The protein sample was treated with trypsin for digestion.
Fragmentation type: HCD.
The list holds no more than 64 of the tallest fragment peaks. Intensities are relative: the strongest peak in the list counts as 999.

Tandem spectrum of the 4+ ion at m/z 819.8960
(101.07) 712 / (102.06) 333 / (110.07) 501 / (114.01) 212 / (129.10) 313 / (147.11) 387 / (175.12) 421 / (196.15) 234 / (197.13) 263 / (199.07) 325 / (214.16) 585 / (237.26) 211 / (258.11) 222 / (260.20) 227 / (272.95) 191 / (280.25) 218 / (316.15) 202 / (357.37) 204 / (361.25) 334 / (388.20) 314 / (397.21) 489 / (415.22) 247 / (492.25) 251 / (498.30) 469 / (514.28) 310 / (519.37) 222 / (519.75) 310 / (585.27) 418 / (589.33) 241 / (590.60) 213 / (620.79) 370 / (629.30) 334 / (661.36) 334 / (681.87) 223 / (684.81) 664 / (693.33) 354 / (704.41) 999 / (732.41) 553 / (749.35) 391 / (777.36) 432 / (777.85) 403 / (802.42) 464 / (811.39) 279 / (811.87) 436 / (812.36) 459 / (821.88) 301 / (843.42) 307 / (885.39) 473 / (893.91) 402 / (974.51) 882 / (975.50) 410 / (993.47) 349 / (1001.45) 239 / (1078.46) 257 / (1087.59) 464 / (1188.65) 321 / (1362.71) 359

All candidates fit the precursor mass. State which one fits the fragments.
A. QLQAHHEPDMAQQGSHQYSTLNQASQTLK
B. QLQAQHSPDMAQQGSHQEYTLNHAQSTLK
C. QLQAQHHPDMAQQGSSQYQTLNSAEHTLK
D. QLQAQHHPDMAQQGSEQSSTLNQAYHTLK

D (QLQAQHHPDMAQQGSEQSSTLNQAYHTLK). b and y ions with a match: 3 for A, 5 for B, 7 for C and 15 for D.

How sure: confident
Identified fragments:
ion	m/z
y1+	147.11
y2+	260.20
y3+	361.25
y4+	498.30
y5+	661.36
y6+	732.41
y8+	974.51
y9+	1087.59
y10+	1188.65
y12+	1362.71
b7+	843.42
b11++	629.30
b12++	693.33
b16++	893.91
b18++	1001.45
y1-H2O+	129.10
b9-NH3++	519.75
b10-NH3++	585.27
b11-NH3++	620.79
b12-NH3++	684.81
b14-NH3++	777.36
b16-NH3++	885.39
a1+	101.07
a2+	214.16
int. EQ	258.11
immonium E	102.06
immonium H	110.07